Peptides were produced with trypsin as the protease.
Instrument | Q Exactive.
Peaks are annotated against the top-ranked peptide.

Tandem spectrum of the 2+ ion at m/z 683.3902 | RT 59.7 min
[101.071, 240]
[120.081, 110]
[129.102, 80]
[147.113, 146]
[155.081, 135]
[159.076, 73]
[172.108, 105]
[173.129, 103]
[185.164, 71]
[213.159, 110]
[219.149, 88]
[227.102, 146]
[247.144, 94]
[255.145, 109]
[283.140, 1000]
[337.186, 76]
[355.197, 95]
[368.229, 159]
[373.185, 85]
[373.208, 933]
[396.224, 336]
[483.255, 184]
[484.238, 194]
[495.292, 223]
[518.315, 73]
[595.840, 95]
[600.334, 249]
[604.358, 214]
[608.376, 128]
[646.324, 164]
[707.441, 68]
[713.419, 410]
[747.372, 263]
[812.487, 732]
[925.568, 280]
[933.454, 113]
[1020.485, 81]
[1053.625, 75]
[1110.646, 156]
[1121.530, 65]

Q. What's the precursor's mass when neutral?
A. A neutral mass of 1364.766 Da follows from (m/z − 1.00728) × 2.

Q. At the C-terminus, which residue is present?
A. K = lysine.

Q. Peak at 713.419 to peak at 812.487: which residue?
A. Delta = 99.068; match: valine (V) (residue mass 99.068).

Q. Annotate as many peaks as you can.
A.
  147.113 y1 +K
  373.208 y3 +PE
  600.334 y5 +VQ
  713.419 y6 +I
  812.487 y7 +V
  925.568 y8 +I
  1053.625 y9 +Q
  1110.646 y10 +G
  604.358 y11²⁺ +P
  159.076 b2 +AS
  129.102 y1-H2O
  355.197 y3-H2O
  483.255 y4-H2O
  484.238 y4-NH3
  518.315 y9-H2O²⁺
  595.840 y11-NH3²⁺
  155.081 int. PG
  185.164 int. IV-CO
  213.159 int. IV
  227.102 int. PE
  283.140 int. PGQ
  396.224 int. PGQI
  495.292 int. PGQIV
  608.376 int. PGQIVI
  101.071 imm Q

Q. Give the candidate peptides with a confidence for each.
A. {"ASPGQIVIVQPEK": "99%"}
Likely co-fragmented peptide: VFTSWTGGGAAASR/2 at m/z 684.34, with b2 247.144, y8 646.324, y9 747.372, y10 933.454, y11 1020.485, y12 1121.530